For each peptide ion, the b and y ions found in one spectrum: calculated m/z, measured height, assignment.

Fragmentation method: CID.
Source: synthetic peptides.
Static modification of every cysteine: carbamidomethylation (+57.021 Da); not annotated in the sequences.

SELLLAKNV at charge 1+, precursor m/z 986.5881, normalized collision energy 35
{869.509, 100.00} b8
{627.371, 47.00} b6
{431.261, 15.00} y4
{360.224, 14.00} y3
{443.250, 14.00} b4
{556.334, 13.00} b5
{755.466, 12.00} b7
{544.345, 11.00} y5
{330.166, 9.00} b3
{770.513, 9.00} y7
{657.429, 4.00} y6
{899.556, 1.00} y8

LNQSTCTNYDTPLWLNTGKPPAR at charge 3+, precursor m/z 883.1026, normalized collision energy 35
{1146.557, 100.00} y20++
{1052.518, 83.98} y18++
{1103.042, 66.02} y19++
{864.957, 52.98} y15++
{972.502, 49.00} y17++
{921.979, 35.01} y16++
{783.425, 32.01} y14++
{1104.523, 31.01} b19++
{726.426, 29.00} y7
{440.262, 23.00} y4
{675.388, 23.00} y12++
{1210.587, 22.00} y21++
{840.469, 11.00} y8
{570.320, 7.00} y10++
{356.193, 6.00} b3
{625.378, 6.00} y6
{953.553, 5.00} y9
{477.280, 4.00} y9++
{704.303, 4.00} b6
{1082.457, 4.00} b9
{1197.484, 4.00} b10
{420.738, 3.00} y8++
{443.225, 3.00} b4
{544.273, 3.00} b5
{626.862, 3.00} y11++
{805.351, 3.00} b7
{1139.632, 3.00} y10
{1298.532, 3.00} b11
{1349.769, 3.00} y12
{1450.817, 3.00} y13
{568.357, 2.00} y5
{919.394, 2.00} b8
{1201.576, 2.00} b21++
{1267.608, 2.00} y22++
{1508.669, 2.00} b13
{363.716, 1.00} y7++

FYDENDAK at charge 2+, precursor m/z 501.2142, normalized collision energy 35
{691.289, 100.00} y6
{311.139, 25.00} b2
{854.353, 9.00} y7
{576.262, 8.00} y5
{784.278, 8.00} b6
{426.166, 7.00} b3
{218.150, 6.00} y2
{447.220, 4.00} y4
{855.316, 4.00} b7
{555.209, 2.00} b4

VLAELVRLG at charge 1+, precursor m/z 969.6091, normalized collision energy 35
{781.493, 100.00} b7
{557.377, 54.98} y5
{894.577, 42.99} b8
{526.324, 20.00} b5
{413.239, 16.00} b4
{625.392, 10.00} b6
{757.457, 9.00} y7
{444.293, 6.00} y4
{870.541, 6.00} y8
{345.224, 5.00} y3
{686.420, 5.00} y6
{284.197, 2.00} b3

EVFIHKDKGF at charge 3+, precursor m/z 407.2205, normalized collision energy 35
{496.272, 100.00} y8++
{366.195, 55.57} y6++
{422.737, 51.86} y7++
{527.788, 33.33} b9++
{297.666, 14.82} y5++

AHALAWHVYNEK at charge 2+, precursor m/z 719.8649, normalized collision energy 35
{975.468, 100.00} y7
{1230.627, 93.90} y10
{789.389, 89.79} y6
{1046.505, 85.69} y8
{650.341, 59.18} b6
{280.140, 55.08} b3
{464.262, 55.08} b5
{553.262, 53.08} y4
{1159.589, 53.08} y9
{886.468, 51.03} b8
{615.817, 46.95} y10++
{652.330, 42.85} y5
{646.812, 40.82} b11++
{684.346, 32.64} y11++
{787.400, 32.64} b7
{393.224, 30.62} b4
{1049.532, 30.62} b9
{209.103, 22.45} b2
{390.198, 20.41} y3
{1292.617, 14.28} b11
{1163.574, 12.24} b10
{582.291, 8.16} b10++
{276.155, 6.12} y2
{394.204, 4.08} b7++
{580.298, 2.04} y9++

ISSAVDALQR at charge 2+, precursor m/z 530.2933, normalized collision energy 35
{288.155, 100.00} b3
{602.326, 82.42} y5
{859.463, 62.16} y8
{701.394, 51.37} y6
{458.261, 27.03} b5
{430.235, 25.68} y8++
{487.299, 22.97} y4
{416.262, 21.62} y3
{175.119, 20.28} y1
{201.123, 17.57} b2
{303.178, 17.57} y2
{772.431, 14.87} y7
{946.495, 13.51} y9
{473.751, 9.46} y9++
{573.288, 9.46} b6
{359.193, 8.11} b4
{757.409, 8.11} b8
{885.468, 8.11} b9
{644.325, 6.76} b7
{351.201, 4.05} y6++
{386.719, 1.35} y7++

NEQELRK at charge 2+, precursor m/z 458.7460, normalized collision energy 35
{673.399, 100.00} y5
{545.341, 49.00} y4
{416.298, 38.99} y3
{401.725, 31.01} y6++
{770.379, 26.00} b6
{244.093, 24.00} b2
{337.203, 22.00} y5++
{303.214, 18.01} y2
{372.151, 16.00} b3
{501.194, 13.00} b4
{385.693, 10.00} b6++
{147.113, 6.00} y1
{614.278, 5.00} b5
{802.442, 3.00} y6